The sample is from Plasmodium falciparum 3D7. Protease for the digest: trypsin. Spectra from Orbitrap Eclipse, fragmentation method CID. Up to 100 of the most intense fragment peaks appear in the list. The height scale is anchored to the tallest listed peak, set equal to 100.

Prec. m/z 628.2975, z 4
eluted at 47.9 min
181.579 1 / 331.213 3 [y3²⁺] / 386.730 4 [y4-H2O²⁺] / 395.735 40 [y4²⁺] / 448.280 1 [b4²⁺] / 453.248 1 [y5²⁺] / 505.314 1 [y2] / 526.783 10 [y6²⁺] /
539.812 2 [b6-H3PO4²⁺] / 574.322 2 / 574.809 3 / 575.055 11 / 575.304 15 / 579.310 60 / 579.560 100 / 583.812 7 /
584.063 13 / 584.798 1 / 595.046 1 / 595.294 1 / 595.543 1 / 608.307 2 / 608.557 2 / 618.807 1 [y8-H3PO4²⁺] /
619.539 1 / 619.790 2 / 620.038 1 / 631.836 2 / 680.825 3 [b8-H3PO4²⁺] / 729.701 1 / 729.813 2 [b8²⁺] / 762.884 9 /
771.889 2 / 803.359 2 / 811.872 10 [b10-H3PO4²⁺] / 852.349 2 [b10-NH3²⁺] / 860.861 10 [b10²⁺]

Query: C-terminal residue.
Residue: lysine (K).

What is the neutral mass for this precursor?
2509.161 Da, calculated as (m/z − 1.00728) × 4.

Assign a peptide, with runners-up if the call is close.
[+229.1629]-HK[+229.1629]GNNS[+79.9663]S[+79.9663]DFDEREK[+229.1629]
Probability correct: 0.99

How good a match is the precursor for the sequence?
The error is 0.0 ppm relative to the theoretical m/z of 628.2975.

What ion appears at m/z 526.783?
It is y6²⁺ at m/z 526.783: the last 6 residues (FDEREK), charge 2+.